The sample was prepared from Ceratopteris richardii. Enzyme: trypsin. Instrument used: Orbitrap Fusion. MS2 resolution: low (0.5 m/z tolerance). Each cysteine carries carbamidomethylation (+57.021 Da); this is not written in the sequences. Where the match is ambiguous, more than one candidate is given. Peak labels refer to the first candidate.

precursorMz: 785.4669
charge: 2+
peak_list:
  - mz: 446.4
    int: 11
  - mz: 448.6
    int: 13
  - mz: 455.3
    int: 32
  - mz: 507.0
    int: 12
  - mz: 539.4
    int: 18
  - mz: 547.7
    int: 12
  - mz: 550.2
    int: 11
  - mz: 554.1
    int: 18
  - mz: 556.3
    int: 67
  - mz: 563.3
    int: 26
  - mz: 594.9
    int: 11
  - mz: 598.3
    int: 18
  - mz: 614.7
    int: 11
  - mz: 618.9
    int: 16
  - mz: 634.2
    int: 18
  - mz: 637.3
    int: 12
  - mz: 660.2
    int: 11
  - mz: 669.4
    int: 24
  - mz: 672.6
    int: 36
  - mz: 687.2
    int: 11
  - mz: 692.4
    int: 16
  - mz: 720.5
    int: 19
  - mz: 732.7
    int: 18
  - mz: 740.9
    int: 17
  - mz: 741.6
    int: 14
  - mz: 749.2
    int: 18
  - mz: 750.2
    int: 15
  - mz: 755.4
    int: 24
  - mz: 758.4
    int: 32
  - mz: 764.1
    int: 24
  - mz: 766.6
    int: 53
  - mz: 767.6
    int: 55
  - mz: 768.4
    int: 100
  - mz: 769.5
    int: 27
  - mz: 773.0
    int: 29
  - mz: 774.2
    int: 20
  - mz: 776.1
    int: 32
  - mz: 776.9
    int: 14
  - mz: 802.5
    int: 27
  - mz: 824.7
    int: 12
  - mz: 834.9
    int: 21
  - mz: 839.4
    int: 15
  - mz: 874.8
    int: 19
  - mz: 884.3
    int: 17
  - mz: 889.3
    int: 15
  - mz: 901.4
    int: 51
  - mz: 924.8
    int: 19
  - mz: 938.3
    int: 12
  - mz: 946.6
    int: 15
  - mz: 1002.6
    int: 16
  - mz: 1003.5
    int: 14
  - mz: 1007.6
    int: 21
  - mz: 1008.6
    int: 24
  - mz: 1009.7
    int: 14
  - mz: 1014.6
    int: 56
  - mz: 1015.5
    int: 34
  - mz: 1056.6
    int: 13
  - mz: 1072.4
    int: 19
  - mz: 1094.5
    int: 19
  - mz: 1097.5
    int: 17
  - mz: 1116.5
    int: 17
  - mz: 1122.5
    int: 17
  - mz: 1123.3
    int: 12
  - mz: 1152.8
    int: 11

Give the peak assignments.
y4 455.3; y5 556.3; b5 563.3; b6 660.2; y6 669.4; y7 768.4; y7 iso1 769.5; precursor-H2O++ 776.1; b8 802.5; y8 839.4; b9 901.4; y10 1007.6; b10 1014.6; b10 iso1 1015.5

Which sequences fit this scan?
* VNYVSPAAVITPLLL, 99%

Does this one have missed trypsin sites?
None present.

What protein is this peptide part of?
Uncharacterized protein (KP509_17G054700, A0A8T2SXY6), residues 186 to 200.

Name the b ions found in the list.
b5, b6, b8, b9 and b10.